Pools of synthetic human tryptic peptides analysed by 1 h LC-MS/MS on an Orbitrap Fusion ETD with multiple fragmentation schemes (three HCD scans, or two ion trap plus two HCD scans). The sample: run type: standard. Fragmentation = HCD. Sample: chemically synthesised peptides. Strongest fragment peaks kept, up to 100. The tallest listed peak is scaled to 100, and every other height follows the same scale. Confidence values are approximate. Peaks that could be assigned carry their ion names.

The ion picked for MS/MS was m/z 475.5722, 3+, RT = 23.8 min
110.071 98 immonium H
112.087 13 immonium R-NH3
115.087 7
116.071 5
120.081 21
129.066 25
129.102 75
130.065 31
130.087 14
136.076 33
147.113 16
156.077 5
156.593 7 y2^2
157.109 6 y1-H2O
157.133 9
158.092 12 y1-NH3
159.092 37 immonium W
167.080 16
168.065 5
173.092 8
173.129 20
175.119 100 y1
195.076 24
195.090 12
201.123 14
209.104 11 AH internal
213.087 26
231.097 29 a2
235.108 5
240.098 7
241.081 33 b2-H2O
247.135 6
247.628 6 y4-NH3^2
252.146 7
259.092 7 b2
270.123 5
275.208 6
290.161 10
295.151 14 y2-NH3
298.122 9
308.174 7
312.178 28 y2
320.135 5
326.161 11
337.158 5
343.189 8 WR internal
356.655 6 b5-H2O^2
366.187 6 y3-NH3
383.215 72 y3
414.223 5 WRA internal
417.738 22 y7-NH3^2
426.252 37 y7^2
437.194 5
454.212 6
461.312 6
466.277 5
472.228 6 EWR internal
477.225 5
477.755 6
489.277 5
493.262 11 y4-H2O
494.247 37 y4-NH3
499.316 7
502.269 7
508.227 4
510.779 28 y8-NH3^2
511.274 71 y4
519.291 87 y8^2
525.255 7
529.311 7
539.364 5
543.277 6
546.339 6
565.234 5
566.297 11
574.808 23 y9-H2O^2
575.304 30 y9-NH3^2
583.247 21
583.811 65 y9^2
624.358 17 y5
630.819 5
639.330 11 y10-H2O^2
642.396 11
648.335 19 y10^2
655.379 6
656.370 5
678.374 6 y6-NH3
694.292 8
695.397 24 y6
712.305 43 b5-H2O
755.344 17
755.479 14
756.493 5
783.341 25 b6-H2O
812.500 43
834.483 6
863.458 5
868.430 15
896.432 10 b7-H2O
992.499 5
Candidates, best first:
1) EEEWRALQAHR	99%
Mods: none
Chemical formula: C61H93N21O19
Error: -0.6 ppm